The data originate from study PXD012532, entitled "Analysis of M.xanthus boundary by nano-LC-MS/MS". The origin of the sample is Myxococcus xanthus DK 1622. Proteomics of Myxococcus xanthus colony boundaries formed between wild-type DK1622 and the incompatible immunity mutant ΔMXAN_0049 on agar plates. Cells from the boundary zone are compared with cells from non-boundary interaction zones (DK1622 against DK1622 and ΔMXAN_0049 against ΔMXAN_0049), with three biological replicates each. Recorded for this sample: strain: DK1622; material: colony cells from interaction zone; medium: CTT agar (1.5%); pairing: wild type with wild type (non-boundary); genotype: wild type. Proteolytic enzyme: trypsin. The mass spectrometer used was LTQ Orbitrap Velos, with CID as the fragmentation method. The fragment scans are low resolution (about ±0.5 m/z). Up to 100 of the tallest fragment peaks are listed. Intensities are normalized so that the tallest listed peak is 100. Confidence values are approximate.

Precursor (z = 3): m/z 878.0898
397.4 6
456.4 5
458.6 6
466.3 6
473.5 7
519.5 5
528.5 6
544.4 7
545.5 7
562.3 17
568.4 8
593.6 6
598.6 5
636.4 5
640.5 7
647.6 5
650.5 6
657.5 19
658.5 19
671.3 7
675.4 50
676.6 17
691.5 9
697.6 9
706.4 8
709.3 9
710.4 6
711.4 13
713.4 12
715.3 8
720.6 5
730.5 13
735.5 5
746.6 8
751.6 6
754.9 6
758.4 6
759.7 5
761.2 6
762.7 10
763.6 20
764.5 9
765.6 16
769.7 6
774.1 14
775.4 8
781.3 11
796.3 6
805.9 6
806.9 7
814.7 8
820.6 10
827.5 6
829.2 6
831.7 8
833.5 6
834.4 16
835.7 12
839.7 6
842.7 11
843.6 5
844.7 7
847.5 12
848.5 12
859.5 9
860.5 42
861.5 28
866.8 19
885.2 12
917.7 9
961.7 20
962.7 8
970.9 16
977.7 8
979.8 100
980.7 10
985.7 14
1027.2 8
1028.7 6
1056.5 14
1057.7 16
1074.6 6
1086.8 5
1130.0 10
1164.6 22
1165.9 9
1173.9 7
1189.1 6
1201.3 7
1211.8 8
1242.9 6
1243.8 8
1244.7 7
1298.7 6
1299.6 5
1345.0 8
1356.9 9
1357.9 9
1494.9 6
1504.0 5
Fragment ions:
- 985.7: y8
- 709.3: y13++
- 774.1: y14++ +E
- 866.8: y16++ +GQ
- 979.8: y18++ +PE
- 562.3: b5
- 675.4: b6 +L
- 781.3: b15++
- 640.5: y5-H2O
- 1027.2: y19-H2O++
- 544.4: b5-H2O
- 657.5: b6-H2O
Candidate peptides:
- TLFEALPEGQEGAC[+57.0215]GSTPEEQLLR (more likely than not)